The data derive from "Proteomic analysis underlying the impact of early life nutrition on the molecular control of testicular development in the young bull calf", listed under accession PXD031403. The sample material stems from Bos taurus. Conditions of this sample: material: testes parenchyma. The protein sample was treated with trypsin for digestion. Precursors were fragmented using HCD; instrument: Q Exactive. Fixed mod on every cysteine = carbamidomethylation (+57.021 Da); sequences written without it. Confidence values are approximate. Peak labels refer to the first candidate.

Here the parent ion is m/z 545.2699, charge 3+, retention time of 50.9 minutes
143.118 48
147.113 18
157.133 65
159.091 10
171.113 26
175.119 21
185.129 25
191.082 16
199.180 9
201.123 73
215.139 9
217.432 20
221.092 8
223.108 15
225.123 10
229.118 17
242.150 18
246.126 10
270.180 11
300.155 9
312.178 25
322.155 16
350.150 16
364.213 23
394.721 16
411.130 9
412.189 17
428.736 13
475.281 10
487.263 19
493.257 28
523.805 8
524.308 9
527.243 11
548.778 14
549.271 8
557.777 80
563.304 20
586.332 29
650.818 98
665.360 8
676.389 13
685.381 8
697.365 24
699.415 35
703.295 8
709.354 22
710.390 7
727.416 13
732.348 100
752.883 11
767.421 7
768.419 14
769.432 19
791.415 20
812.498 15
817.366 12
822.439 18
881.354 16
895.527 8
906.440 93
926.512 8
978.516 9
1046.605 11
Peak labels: 175.119 [y1 +R], 727.416 [y6], 364.213 [y6(2+)], 428.736 [y7(2+) +E], 493.257 [y8(2+) +E], 557.777 [y9(2+) +E], 650.818 [y10(2+) +W], 732.348 [y11(2+) +Y], 171.113 [b2 +AV], 710.390 [y6-17], 548.778 [y9-18(2+)], 143.118 [a2], 159.091 [immonium W]
Peptide candidates:
#1 AVYWEEEPAEVRR | firm, 99%
PTMs: none
Formula: C73H108N20O23
Precursor mass error: -1.1 ppm
Explained intensity: 34%
Bonds covered: 7 of 12
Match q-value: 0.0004
From protein: SEC23-interacting protein (SEC23IP, A0AAA9TNE8)
Position in protein: 294-306
Observed mass: 1632.788 Da
Residues the ladder does not order: A1-V2, P8-R12
Likely interfering peptide: ALDDISESIK, charge 2, m/z 545.78; its peaks: 147.113 [y1], 185.129 [b2], 300.155 [b3], 563.304 [y5], 676.389 [y6], 791.415 [y7], 906.440 [y8]